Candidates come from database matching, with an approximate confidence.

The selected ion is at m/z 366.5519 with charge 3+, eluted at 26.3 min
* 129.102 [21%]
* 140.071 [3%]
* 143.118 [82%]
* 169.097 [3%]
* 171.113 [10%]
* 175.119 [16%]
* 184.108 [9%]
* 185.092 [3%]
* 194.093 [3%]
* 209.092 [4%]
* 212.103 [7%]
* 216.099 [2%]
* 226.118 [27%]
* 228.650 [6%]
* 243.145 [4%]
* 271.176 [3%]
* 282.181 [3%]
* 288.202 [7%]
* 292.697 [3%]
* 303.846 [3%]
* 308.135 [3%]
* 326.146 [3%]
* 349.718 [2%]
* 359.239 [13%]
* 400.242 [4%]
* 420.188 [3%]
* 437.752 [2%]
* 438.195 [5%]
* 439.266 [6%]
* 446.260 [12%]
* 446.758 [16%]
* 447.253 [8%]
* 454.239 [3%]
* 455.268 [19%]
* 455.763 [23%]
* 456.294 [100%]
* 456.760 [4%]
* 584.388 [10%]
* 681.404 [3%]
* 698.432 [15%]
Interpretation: GIQTNKPALR
Confidence: very strong
Mods: none
Chemical formula: C47H84N16O14
Backbone bonds with an ion: 8 of 9
From protein: Syntaxin-5 (STX5, Q13190)
Location: 77-86
Measured neutral mass: 1096.634 Da
Order not shown by the fragments: G1-I2
Peak assignments:
m/z 456.294: y4
m/z 143.118: a2
m/z 455.763: y8-NH3²⁺
m/z 455.268: y8-H2O²⁺
m/z 175.119: y1
m/z 698.432: y6
m/z 359.239: y3
m/z 171.113: b2
m/z 584.388: y5
m/z 288.202: y2
m/z 439.266: y4-NH3
m/z 228.650: y4²⁺
m/z 243.145: NK internal
m/z 400.242: y7²⁺
m/z 282.181: PAL internal
m/z 169.097: PA internal
m/z 271.176: a3
m/z 292.697: y5²⁺
m/z 681.404: y6-NH3
m/z 216.099: TN internal
m/z 349.718: y6²⁺

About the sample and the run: The sample comes from Homo sapiens. Dissociation method: HCD.